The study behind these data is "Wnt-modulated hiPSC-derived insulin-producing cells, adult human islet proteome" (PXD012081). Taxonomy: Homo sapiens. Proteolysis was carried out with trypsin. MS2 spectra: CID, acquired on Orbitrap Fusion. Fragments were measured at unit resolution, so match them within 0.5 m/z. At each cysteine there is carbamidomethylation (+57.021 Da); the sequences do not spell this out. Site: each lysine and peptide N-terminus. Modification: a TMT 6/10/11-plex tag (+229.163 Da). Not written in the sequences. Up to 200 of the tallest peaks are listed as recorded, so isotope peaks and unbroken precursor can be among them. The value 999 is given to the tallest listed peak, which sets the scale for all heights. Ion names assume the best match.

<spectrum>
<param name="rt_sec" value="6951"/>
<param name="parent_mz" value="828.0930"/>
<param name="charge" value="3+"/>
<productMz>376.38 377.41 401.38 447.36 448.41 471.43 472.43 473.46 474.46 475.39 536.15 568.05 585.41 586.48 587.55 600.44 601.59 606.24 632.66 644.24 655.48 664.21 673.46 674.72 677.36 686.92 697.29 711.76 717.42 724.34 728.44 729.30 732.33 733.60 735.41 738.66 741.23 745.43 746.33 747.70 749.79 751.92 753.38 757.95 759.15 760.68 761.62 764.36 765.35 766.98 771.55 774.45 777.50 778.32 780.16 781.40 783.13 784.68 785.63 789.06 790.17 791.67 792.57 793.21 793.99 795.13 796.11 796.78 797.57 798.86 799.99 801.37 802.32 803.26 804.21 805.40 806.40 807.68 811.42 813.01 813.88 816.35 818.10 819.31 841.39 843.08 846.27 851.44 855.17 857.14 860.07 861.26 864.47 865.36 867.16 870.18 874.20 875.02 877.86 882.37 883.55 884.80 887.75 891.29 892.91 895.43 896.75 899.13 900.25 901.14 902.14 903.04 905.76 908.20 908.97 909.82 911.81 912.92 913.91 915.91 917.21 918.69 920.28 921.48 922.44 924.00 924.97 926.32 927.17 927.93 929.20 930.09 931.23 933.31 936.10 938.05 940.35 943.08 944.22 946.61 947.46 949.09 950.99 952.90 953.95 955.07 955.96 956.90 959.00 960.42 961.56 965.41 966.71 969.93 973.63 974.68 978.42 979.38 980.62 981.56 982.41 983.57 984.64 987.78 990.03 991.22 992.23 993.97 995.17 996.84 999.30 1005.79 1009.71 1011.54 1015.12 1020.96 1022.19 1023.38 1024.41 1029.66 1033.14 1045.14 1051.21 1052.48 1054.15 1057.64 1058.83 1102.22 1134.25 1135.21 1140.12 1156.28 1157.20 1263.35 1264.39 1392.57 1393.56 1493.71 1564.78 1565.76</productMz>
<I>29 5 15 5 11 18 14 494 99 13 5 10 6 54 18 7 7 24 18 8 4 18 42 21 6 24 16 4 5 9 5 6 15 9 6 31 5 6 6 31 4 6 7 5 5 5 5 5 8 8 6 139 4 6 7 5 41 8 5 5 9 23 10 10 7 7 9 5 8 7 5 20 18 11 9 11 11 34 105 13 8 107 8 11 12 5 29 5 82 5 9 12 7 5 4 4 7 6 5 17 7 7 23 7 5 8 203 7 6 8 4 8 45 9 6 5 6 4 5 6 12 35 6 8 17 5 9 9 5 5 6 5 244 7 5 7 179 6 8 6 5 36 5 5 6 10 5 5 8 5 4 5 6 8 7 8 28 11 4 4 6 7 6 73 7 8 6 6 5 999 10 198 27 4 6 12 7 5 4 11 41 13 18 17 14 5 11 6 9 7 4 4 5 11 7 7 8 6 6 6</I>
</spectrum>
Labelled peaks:
m/z 376.38: y1
m/z 377.41: y1 iso1
m/z 473.46: y2
m/z 474.46: y2 iso1
m/z 586.48: y3
m/z 587.55: y3 iso1
m/z 673.46: y4
m/z 738.66: b11-18(2+)
m/z 747.70: b11(2+)
m/z 774.45: y5
m/z 783.13: b12(2+)
m/z 811.42: b13(2+)
m/z 855.17: b14(2+)
m/z 896.75: b15-18(2+)
m/z 905.76: b15(2+)
m/z 918.69: y7
m/z 949.09: b16(2+)
m/z 996.84: b17-18(2+)
m/z 1005.79: b17(2+)
Best match: EELMSSDLEETAGSTSIPK
Confidence: 99%
Modified residues: only the fixed ones | Theoretical neutral mass: 2481.2562 Da | Error: +0.4 ppm | Backbone bonds with an ion: 8 of 18 | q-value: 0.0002 | Source protein: Nucleolar protein 56 (NOP56, O00567) | Position in protein: 515-533 | Protein's organism: Homo sapiens